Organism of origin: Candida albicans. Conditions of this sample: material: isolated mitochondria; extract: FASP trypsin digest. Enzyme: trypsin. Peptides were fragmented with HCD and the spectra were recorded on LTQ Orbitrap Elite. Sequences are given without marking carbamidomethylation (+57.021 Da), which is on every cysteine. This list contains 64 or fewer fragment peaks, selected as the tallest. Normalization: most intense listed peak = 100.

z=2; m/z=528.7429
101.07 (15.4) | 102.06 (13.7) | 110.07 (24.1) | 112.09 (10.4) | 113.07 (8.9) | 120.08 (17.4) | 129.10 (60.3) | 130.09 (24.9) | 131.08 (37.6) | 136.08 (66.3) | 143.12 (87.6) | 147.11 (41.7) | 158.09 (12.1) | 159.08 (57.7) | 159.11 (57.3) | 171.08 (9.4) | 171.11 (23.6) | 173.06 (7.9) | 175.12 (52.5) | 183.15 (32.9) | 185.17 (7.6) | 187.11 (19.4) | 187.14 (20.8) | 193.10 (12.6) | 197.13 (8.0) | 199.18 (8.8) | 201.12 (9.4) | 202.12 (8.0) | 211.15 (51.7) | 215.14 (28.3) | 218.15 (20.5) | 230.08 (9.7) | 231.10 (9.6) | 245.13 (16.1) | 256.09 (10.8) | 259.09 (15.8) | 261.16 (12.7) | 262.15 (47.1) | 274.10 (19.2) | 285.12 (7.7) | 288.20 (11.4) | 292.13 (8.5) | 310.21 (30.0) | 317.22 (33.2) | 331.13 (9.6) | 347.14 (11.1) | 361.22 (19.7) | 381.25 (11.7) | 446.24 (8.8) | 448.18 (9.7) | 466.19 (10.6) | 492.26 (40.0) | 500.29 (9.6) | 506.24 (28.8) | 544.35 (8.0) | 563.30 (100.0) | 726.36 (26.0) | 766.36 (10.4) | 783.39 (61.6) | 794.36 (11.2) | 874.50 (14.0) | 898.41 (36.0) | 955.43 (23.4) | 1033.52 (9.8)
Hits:
- TGDGYAMVSR, probability 99%
Modified residues: none; Chemical formula: C43H69N13O16S; Monoisotopic mass: 1055.4706 Da; Error: +0.6 ppm; Bonds covered: 9 of 9; Source protein: Succinate dehydrogenase [ubiquinone] flavoprotein subunit, mitochondrial (SDH12, Q5A1E8); Neutral mass: 1055.471 Da; Peptide ends: one end was not made by the enzyme; Order not shown by the fragments: none
Assigned peaks:
mz,ion
175.12,y(1)
262.15,y(2)
361.22,y(3)
492.26,y(4)
563.30,y(5)
726.36,y(6)
783.39,y(7)
898.41,y(8)
955.43,y(9)
159.08,b(2)
274.10,b(3)
331.13,b(4)
158.09,y(1)-NH3
245.13,y(2)-NH3
766.36,y(7)-NH3
256.09,b(3)-H2O
131.08,a(2)
159.11,internal-VS-CO
173.06,internal-GD
187.11,internal-VS
230.08,internal-GDG
292.13,internal-GYA
112.09,imm(R-NH3)
136.08,imm(Y)